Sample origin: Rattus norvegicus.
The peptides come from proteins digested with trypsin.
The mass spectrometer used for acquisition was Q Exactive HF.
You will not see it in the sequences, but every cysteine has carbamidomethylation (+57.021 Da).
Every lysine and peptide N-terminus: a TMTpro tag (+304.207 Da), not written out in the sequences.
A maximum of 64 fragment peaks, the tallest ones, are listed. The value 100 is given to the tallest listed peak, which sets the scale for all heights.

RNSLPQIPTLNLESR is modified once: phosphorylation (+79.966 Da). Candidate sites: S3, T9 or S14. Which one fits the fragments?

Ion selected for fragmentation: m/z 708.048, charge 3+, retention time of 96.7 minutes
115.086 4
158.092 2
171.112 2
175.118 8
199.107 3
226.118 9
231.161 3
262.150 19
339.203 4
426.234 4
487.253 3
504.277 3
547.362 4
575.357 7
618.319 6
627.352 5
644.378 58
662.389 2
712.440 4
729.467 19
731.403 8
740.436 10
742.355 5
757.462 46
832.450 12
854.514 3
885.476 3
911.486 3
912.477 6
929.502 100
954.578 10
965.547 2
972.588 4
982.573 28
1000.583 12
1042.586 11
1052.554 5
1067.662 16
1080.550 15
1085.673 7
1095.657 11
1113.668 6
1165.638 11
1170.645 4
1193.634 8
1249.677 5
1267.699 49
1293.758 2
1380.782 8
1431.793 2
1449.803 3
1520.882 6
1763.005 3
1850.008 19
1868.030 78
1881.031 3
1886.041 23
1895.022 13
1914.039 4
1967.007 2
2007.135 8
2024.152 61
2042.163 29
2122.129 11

Putting the modification on S3 matches y8 at 929.502, b6 at 1080.550 and y11 at 1267.699; putting it on T9 does not. ion(s): y2 at 262.150, y8 at 929.502 and y11 at 1267.699 | fits: S3 | does not fit: S14. The site is S3, and the peptide is written RNS[Phospho]LPQIPTLNLESR.

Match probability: 99%
Identified fragments: 158.092 [y1-NH3] | 171.112 [int(PT-CO)] | 175.118 [y1] | 199.107 [int(PT)] | 226.118 [int(PQ)] | 231.161 [b1^2] | 262.150 [y2] | 339.203 [int(LPQ)] | 426.234 [int(PTLN)] | 487.253 [y4-NH3] | 504.277 [y4] | 547.362 [a2] | 575.357 [b2] | 618.319 [y5] | 644.378 [b3-H3PO4] | 731.403 [y6] | 742.355 [b3] | 757.462 [b4-H3PO4] | 832.450 [y7] | 854.514 [b5-H3PO4] | 911.486 [y8-H2O] | 912.477 [y8-NH3] | 929.502 [y8] | 982.573 [b6-H3PO4] | 1042.586 [y9] | 1052.554 [a6] | 1080.550 [b6] | 1095.657 [b7-H3PO4] | 1165.638 [a7] | 1170.645 [y10] | 1193.634 [b7] | 1249.677 [y11-H2O] | 1267.699 [y11] | 1293.758 [b9-H3PO4] | 1380.782 [y12] | 1449.803 [y13-H3PO4] | 1520.882 [b11-H3PO4] | 1763.005 [b13-H3PO4] | 2122.129 [prec]